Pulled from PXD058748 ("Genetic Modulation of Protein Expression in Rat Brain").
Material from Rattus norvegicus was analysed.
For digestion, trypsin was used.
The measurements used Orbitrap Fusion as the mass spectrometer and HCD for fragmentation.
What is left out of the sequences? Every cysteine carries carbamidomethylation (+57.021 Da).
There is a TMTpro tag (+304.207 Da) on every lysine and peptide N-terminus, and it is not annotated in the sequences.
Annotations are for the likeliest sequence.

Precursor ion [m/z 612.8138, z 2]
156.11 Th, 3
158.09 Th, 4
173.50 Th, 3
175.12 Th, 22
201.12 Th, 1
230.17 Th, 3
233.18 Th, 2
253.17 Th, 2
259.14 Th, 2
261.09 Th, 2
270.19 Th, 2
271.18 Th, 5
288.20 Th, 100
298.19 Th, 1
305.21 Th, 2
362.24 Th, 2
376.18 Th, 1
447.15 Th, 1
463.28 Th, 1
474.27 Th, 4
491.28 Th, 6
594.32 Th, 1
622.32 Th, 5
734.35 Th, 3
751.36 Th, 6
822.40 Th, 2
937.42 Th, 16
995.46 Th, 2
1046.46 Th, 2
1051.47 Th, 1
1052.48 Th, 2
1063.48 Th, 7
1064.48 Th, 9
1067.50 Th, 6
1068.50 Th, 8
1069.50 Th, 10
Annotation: y2 288.20, y1 175.12, b6 937.42, b2 491.28, b4 751.36, b3 622.32, y2-NH3 271.18, y1-NH3 158.09, y4 474.27, y6 734.35, b1 362.24, b5 822.40, intact tag 305.21, y2-H2O 270.19, internal EM 261.09, internal MEAD 447.15, a3 594.32, a2 463.28
Candidate sequences:
- GEMEADIR, confident, 99%
PTMs: only the fixed ones; Explained intensity: 74%; Cleavages seen: 7 of 7; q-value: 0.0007; Observed mass: 1223.613 Da; Stretches of unproven order: none